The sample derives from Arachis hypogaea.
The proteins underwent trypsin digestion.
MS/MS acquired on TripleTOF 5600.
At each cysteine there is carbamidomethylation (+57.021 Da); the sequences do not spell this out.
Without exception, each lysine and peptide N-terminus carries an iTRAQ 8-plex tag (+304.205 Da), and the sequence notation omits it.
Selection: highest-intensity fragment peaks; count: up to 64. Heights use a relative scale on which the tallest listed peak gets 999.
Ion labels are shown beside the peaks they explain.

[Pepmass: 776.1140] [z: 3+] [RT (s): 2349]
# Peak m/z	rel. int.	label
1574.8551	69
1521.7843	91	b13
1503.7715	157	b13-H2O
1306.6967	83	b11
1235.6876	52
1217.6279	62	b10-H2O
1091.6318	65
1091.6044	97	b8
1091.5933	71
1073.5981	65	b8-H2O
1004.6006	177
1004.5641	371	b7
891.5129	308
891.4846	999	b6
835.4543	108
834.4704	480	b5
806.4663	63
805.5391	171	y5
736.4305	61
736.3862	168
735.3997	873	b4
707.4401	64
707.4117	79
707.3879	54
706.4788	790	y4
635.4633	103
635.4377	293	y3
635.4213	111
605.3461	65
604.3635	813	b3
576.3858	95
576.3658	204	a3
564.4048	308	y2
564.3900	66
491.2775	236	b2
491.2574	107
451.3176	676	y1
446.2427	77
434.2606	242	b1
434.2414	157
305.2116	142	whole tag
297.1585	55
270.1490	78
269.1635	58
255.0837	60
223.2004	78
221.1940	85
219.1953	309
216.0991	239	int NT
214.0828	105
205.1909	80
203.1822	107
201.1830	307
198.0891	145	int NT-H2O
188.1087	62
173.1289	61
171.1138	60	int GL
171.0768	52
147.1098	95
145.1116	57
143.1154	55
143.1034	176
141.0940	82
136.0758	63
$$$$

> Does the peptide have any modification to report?
No.

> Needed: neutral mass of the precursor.
2325.320 Da, from (m/z − 1.00728) × 3.

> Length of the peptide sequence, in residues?
18 amino acid residues.

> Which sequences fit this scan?
EGLMVGISSGANTVAALK
Certainty: confident, 99%